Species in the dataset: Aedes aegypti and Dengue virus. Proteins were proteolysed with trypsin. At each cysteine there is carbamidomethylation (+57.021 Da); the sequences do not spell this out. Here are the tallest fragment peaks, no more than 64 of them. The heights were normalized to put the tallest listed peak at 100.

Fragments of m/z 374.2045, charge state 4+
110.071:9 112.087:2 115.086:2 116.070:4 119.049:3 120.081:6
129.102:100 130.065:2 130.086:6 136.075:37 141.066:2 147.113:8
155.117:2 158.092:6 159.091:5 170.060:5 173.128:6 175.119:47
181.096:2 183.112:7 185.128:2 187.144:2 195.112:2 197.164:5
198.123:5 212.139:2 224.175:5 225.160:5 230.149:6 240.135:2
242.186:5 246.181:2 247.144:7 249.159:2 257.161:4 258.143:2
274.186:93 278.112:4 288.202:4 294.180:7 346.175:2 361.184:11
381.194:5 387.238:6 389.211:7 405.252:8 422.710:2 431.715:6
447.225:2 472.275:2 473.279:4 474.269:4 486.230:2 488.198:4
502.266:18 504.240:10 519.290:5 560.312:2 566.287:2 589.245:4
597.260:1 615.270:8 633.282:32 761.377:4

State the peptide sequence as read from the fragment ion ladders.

The 4+ precursor ion, m/z 374.2045, has neutral mass 1492.789 Da.

y ions: C-terminus first, starting mass water plus a proton (19.018):
y1 175.119: +156.101 = R
y2 274.186: +99.067 = V
y3 389.211: +115.025 = D
y4 504.240: +115.029 = D
y5 633.282: +129.042 = E
y6 761.377: +128.095 = K
Between the last y ion and the whole peptide (MH+): 732.42 = an unresolved gap

Stepping through the b ions from the N-terminus, beginning from a proton (1.007):
b2 242.186: +241.179 = a gap that fits K + L/I (order open)
b3 405.252: +163.066 = Y
b4 519.290: +114.038 = N

b 519.290 plus y 761.377 differs from the neutral mass plus two protons by 214.14 = a gap that fits L/I + T (order open)

From these steps alone: [241.179]YN[214.14]KEDDVR.

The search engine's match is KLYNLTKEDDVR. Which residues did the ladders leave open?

KL accounts for the 241.179 gap (calc. 241.179).
LT accounts for the 214.14 gap (calc. 214.132).
Whole peptide: calculated 1492.789 Da, measured 1492.789.

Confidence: confident
What each peak is: {"Imm-R-NH3": 112.087, "Imm-Y": 136.075, "y1-NH3": 158.092, "y1": 175.119, "y3^2+": 195.112, "internal TK-H2O": 212.139, "b2-H2O": 224.175, "b2-NH3": 225.160, "internal TK": 230.149, "internal KE-H2O": 240.135, "b2": 242.186, "y2-NH3": 257.161, "internal KE": 258.143, "y2": 274.186, "internal YN": 278.112, "y6^2+": 381.194, "b3-H2O": 387.238, "y3": 389.211, "b3": 405.252, "y7-H2O^2+": 422.710, "y7^2+": 431.715, "internal LTKE": 472.275, "y4-H2O": 486.230, "internal KEDD": 488.198, "b4-NH3": 502.266, "y4": 504.240, "b4": 519.290, "y5-H2O": 615.270, "y5": 633.282, "y6": 761.377}